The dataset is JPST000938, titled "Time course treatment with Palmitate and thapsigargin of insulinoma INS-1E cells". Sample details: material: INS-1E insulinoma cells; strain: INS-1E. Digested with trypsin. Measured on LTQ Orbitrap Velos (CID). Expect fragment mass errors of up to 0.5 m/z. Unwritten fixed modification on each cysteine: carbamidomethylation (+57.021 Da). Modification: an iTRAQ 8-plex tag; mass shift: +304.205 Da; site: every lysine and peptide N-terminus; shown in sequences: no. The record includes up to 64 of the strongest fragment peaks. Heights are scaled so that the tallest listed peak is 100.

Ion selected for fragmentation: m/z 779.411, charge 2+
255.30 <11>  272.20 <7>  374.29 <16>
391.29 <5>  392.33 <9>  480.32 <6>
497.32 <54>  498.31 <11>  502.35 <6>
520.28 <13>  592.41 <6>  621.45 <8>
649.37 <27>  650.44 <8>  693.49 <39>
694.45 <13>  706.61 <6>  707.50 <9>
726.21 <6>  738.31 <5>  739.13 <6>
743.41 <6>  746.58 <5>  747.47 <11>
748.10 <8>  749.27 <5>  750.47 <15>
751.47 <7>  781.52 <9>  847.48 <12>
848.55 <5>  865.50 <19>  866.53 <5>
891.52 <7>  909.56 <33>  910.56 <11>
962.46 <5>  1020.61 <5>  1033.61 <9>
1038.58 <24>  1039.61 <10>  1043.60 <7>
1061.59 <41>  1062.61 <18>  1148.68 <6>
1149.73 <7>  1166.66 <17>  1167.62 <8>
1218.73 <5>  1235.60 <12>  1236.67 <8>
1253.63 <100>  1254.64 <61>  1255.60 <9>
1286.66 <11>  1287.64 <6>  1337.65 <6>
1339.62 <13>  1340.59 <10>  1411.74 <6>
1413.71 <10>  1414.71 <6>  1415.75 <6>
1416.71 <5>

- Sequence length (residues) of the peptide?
  The peptide is 11 residues long.

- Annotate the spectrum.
  272.20 y2 +PR | 497.32 y4 +PQ | 693.49 y6 +PV | 909.56 y8 +ES | 1038.58 y9 +E | 1166.66 y10 +Q | 392.33 b1 +S | 520.28 b2 +Q | 649.37 b3 +E | 865.50 b5 +ES | 962.46 b6 +P | 1061.59 b7 +V | 1286.66 b9 +PQ | 480.32 y4-NH3 | 891.52 y8-H2O | 1020.61 y9-H2O | 1148.68 y10-H2O | 1149.73 y10-NH3 | 502.35 b2-H2O | 847.48 b5-H2O | 1043.60 b7-H2O | 621.45 a3 | 750.47 a4 | 1033.61 a7 | 498.31 y4 M+1 | 650.44 b3 M+1 | 694.45 y6 M+1 | 866.53 b5 M+1 | 910.56 y8 M+1 | 1039.61 y9 M+1 | 1062.61 b7 M+1 | 1167.62 y10 M+1 | 1287.64 b9 M+1

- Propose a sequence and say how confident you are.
  1. SQEESPVPQPR (secure)

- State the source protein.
  Tight junction protein 2 (Tjp2, A0ABK0LFN1, Rattus norvegicus), residues 527 to 537 (shared; other genes: 2).